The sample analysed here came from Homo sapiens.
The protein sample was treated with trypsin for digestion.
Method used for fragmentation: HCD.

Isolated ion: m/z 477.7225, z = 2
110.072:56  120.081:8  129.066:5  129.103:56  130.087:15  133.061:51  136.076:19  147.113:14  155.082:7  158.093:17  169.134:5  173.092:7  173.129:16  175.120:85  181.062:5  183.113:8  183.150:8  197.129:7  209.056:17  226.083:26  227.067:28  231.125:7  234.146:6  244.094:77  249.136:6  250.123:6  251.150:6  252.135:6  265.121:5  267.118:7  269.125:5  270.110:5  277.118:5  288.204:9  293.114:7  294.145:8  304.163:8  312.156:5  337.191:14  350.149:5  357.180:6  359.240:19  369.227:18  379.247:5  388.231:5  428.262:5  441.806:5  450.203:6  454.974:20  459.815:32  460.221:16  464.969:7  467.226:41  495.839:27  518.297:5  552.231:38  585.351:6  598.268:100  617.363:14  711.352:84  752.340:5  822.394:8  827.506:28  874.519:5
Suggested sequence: DQIMYER
Chance of being right: 99%
PTMs: none
Calculated mass: 953.4277 Da
Error: +2.9 ppm
Backbone bonds with an ion: 5 of 6
Organism: Homo sapiens
Measured neutral mass: 953.430 Da
Order not shown by the fragments: D1-Q2
Fragment ions:
110.072:56[?]  120.081:8[?]  129.066:5[?]  129.103:56[?]  130.087:15[?]  133.061:51[?]  136.076:19[imm. Y]  147.113:14[?]  155.082:7[?]  158.093:17[y1-NH3+]  169.134:5[?]  173.092:7[?]  173.129:16[?]  175.120:85[y1+]  181.062:5[?]  183.113:8[?]  183.150:8[?]  197.129:7[?]  209.056:17[?]  226.083:26[b2-H2O+]  227.067:28[b2-NH3+]  231.125:7[?]  234.146:6[?]  244.094:77[b2+]  249.136:6[?]  250.123:6[?]  251.150:6[?]  252.135:6[?]  265.121:5[int. YE-CO]  267.118:7[?]  269.125:5[?]  270.110:5[?]  277.118:5[?]  288.204:9[?]  293.114:7[int. YE]  294.145:8[?]  304.163:8[y2+]  312.156:5[?]  337.191:14[?]  350.149:5[?]  357.180:6[b3+]  359.240:19[?]  369.227:18[?]  379.247:5[?]  388.231:5[?]  428.262:5[?]  441.806:5[?]  450.203:6[y3-NH3+]  454.974:20[?]  459.815:32[?]  460.221:16[?]  464.969:7[?]  467.226:41[y3+]  495.839:27[?]  518.297:5[?]  552.231:38[?]  585.351:6[?]  598.268:100[y4+]  617.363:14[?]  711.352:84[y5+]  752.340:5[?]  822.394:8[?]  827.506:28[?]  874.519:5[?]